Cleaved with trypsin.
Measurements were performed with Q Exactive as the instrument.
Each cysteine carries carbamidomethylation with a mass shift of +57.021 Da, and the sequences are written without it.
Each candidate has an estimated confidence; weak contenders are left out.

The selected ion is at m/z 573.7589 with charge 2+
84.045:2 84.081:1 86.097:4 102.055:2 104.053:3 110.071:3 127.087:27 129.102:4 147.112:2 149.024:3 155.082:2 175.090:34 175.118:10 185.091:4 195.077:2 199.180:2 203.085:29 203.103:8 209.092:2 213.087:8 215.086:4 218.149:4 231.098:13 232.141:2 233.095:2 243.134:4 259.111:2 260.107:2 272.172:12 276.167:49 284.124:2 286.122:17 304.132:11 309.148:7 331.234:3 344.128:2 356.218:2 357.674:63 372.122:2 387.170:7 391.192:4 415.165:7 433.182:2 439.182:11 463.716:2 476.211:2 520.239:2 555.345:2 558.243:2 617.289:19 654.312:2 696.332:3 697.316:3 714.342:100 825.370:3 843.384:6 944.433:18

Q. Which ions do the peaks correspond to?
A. y1 +R 175.118; y2 +T 276.167; y3 +D 391.192; y4 +E 520.239; y5 +P 617.289; y5++ 309.148; y6 +P 714.342; y6++ 357.674; y7 +E 843.384; y8 +T 944.433; b2 +AM 203.085; b3 +T 304.132; y6-H2O 696.332; y6-NH3 697.316; y7-H2O 825.370; y8-H2O++ 463.716; b3-H2O 286.122; b4-H2O 415.165; a2 175.090; internal-TE-CO 203.103; internal-TE-H2O 213.087; internal-MT-H2O 215.086; internal-TE 231.098; internal-MT 233.095; internal-PPED 439.182; immonium E-H2O 84.045; immonium E 102.055; immonium M 104.053

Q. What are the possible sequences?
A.
1. AMTEPPEDTR [99%]

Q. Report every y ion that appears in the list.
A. y1, y2, y3, y4, y5, y6, y7 and y8.